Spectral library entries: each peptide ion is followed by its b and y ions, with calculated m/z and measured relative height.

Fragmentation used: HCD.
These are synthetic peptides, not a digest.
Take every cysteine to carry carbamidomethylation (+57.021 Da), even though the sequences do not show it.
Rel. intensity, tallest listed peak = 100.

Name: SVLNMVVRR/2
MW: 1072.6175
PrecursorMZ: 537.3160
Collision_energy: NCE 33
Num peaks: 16
175.119 100 y1
187.108 60 b2
300.192 11 b3
330.702 5 y5^2
331.220 5 y2
387.724 13 y6^2
414.235 10 b4
430.288 7 y3
444.266 48 y7^2
493.800 6 y8^2
545.275 6 b5
644.344 7 b6
660.397 11 y5
774.440 25 y6
887.524 15 y7
899.513 31 b8

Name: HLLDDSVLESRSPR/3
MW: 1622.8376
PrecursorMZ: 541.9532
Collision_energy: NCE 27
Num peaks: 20
175.119 1 y1
240.134 1 b4^2
251.150 30 b2
272.172 1 y2
301.672 7 y5^2
359.204 1 y3
364.234 2 b3
479.261 2 b4
515.786 14 y9^2
573.299 10 y10^2
594.288 2 b5
602.337 1 y5
630.813 14 y11^2
633.328 1 b11^2
681.320 1 b6
687.355 100 y12^2
725.370 1 b13^2
743.897 46 y13^2
780.389 2 b7
1022.515 3 b9

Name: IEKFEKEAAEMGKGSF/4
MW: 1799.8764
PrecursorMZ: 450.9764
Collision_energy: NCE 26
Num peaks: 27
104.051 22 imm. M
166.086 41 y1
243.134 18 b2
248.132 3 y5^2
253.118 2 y2
310.140 3 y3
313.652 12 y6^2
349.522 6 b9^3
371.229 3 b3
388.221 1 b6^2
392.536 13 b10^3
438.235 8 y4
452.742 3 b7^2
488.261 9 b8^2
495.256 100 y5
518.297 4 b4
520.257 3 y14^3
523.779 20 b9^2
545.940 12 b15^3
563.271 13 y15^3
588.301 36 b10^2
626.297 44 y6
647.340 8 b5
682.332 2 b12^2
715.835 3 y13^2
755.339 4 y7
975.515 1 b8

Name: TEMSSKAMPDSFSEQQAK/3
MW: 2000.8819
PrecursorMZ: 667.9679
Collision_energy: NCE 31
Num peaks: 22
147.113 19 y1
218.150 10 y2
231.098 100 b2
346.208 4 y3
419.209 4 y7^2
474.267 13 y4
568.765 17 y10^2
603.310 21 y5
664.297 10 b6
690.342 52 y6
733.851 5 y13^2
735.334 16 b7
777.367 12 y14^2
820.883 10 y15^2
837.410 16 y7
866.375 20 b8
886.403 34 y16^2
924.442 27 y8
1039.469 17 y9
1136.522 66 y10
1267.562 15 y11
1338.599 11 y12

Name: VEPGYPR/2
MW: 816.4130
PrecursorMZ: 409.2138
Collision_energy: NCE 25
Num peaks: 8
175.119 1 y1
229.118 21 b2
272.172 5 y2
295.158 100 y5^2
435.235 3 y3
492.257 13 y4
589.309 79 y5
718.352 1 y6

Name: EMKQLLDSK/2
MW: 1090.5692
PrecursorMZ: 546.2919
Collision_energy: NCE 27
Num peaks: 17
147.113 10 y1
234.145 100 y2
261.090 3 b2
349.172 18 y3
389.185 2 b3
416.250 21 y7^2
462.256 16 y4
481.771 26 y8^2
517.244 4 b4
575.340 23 y5
630.328 3 b5
703.398 22 y6
743.412 3 b6
831.493 16 y7
858.439 15 b7
945.471 2 b8
962.534 1 y8

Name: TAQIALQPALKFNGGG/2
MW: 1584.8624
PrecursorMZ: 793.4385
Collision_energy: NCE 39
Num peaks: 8
173.092 72 b2
301.151 100 b3
414.235 24 b4
485.272 17 b5
579.289 48 y6
692.373 10 y7
763.410 8 y8
860.462 48 y9

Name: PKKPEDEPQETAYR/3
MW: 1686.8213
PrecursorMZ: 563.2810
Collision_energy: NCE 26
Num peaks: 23
175.119 7 y1
226.155 16 b2
338.182 5 y2
348.190 13 b6^2
354.250 7 b3
409.219 9 y3
412.711 31 b7^2
432.714 100 y7^2
461.237 16 b8^2
497.235 6 y8^2
510.267 31 y4
525.267 77 b9^2
589.788 54 b10^2
639.310 41 y5
640.312 21 b11^2
667.797 25 y11^2
695.372 10 b6
731.844 21 y12^2
767.368 16 y6
795.892 11 y13^2
824.415 39 b7
864.421 23 y7
993.464 3 y8

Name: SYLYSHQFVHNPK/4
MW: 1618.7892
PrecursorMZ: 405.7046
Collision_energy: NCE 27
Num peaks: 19
147.113 6 y1
244.166 30 y2
248.137 5 y4^2
251.103 23 b2
297.672 1 y5^2
336.179 4 y8^3
358.208 15 y3
365.189 6 y9^3
419.544 22 y10^3
435.235 4 y7^2
457.239 22 y11^3
495.267 29 y4
503.764 40 y8^2
547.281 97 y9^2
594.336 9 y5
628.812 100 y10^2
685.354 13 y11^2
741.404 16 y6
869.463 21 y7

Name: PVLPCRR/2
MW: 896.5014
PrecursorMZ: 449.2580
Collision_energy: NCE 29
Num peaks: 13
175.119 41 y1
197.128 100 b2
294.655 23 y4^2
310.213 23 b3
331.220 2 y2
351.197 37 y5^2
400.732 11 y6^2
407.265 1 b4
491.251 2 y3
588.303 55 y4
701.388 16 y5
723.397 10 b6
800.456 8 y6

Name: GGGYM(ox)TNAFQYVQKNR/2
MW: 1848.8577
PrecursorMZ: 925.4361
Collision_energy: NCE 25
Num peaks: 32
172.072 2 b3
175.119 27 y1
289.162 51 y2
335.135 15 b4
417.257 52 y3
482.170 28 b5
545.315 100 y4
577.309 2 y9^2
583.218 10 b6
634.331 7 y10^2
644.384 49 y5
684.855 22 y11^2
697.261 11 b7
758.372 57 y12^2
768.298 19 b8
807.447 71 y6
839.904 22 y13^2
868.415 70 y14^2
896.925 10 y15^2
915.367 13 b9
935.506 74 y7
1043.425 10 b10
1082.574 72 y8
1153.611 46 y9
1206.488 9 b11
1267.654 37 y10
1305.557 13 b12
1368.702 37 y11
1433.615 8 b13
1515.737 7 y12
1561.710 5 b14
1675.753 5 b15